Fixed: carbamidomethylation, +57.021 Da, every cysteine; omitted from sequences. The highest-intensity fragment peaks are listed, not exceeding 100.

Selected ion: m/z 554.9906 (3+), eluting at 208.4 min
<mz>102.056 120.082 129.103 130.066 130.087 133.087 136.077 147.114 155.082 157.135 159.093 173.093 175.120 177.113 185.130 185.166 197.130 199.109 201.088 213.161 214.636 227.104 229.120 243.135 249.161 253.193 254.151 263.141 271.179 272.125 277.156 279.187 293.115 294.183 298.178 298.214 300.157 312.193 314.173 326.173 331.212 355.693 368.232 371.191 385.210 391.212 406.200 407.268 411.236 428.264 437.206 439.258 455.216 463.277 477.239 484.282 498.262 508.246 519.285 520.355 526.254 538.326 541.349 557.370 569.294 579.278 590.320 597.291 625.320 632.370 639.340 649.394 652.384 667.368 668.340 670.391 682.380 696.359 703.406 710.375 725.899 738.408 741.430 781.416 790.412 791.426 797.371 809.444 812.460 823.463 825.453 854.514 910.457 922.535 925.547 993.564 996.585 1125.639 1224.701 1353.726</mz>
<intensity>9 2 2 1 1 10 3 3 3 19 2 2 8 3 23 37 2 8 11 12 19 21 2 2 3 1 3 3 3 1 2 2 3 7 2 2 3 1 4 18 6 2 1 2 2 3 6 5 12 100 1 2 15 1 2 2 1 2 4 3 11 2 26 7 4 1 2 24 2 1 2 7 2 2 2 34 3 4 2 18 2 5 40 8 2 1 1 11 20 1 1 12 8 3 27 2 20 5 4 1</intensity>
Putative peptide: VLPEVEAALAEIPGVR
Chance of being right: 0.99
Next best: -
PTMs: none
Chemical formula: C75H127N19O23
Intensity explained: 75%
Protein: Isochorismatase domain-containing protein 1 (ISOC1, Q96CN7)
Precursor neutral mass: 1661.950 Da
Order not shown by the fragments: V1-L2, P3-E4, G14-V15
What each peak is: 428.264 is y4 | 741.430 is y7 | 185.166 is a2 | 670.391 is y6 | 925.547 is y9 | 541.349 is y5 | 597.291 is internal PEVEAA | 185.130 is internal AL | 227.104 is internal PE | 996.585 is y10 | 157.135 is internal AL-CO | 214.636 is y4++ | 326.173 is internal PEV | 455.216 is internal PEVE | 213.161 is b2 | 854.514 is y8 | 411.236 is y4-NH3 | 526.254 is internal PEVEA | 809.444 is b8 | 201.088 is internal EA | 102.056 is imm(E) | 175.120 is y1 | 199.109 is internal PE-CO | 331.212 is y3 | 1125.639 is y11 | 738.408 is b7 | 1224.701 is y12 | 314.173 is internal LAE | 271.179 is y5++ | 254.151 is internal PGV | 922.535 is b9 | 155.082 is internal PG | 300.157 is internal VEA | 652.384 is y6-H2O | 667.368 is b6 | 173.093 is internal EA-CO | 439.258 is b4 | 229.120 is internal EV | 243.135 is internal EI | 725.899 is y14++ | 993.564 is b10 | 538.326 is b5 | 385.210 is internal EAAL | 463.277 is y9++ | 272.125 is internal EAA

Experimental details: Taxonomy: Homo sapiens. The sample: method: Q Exactive, LC-MS/MS. Ions fragmented via HCD.